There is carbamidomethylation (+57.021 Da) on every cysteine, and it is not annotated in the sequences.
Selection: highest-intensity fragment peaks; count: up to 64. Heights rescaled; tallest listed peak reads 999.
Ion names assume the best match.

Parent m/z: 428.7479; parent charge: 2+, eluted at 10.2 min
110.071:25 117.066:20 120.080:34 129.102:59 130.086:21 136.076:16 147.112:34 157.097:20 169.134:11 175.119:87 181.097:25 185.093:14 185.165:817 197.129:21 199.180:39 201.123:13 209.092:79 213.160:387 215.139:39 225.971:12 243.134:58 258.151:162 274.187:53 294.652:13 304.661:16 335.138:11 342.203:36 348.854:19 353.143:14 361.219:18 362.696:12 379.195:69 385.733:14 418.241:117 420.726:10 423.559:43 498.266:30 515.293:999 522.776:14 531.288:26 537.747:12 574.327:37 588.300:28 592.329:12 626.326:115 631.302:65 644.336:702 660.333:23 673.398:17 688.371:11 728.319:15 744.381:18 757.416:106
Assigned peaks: 175.119 = y1, 274.187 = y2, 361.219 = y3, 418.241 = y4, 515.293 = y5, 258.151 = y5 2+, 644.336 = y6, 757.416 = y7, 213.160 = b2, 342.203 = b3, 498.266 = y5-NH3, 626.326 = y6-H2O, 185.165 = a2, 215.139 = int(IE-CO), 243.134 = int(IE)
Sequences that fit:
- VIEPGSVR (toss-up)
- VLEPGSVR (toss-up)
The sequence fits with Ile and with Leu.

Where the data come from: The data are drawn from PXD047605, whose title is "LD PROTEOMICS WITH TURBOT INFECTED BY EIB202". The origin of the sample is Scophthalmus maximus. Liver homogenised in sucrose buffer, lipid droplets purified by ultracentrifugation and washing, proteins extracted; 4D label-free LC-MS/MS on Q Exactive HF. Conditions of this sample: material: liver lipid droplets; time: 48 hours post-injection; treatment: PBS injection (control). The protease used was trypsin. Instrument: Q Exactive HF (fragmentation by HCD).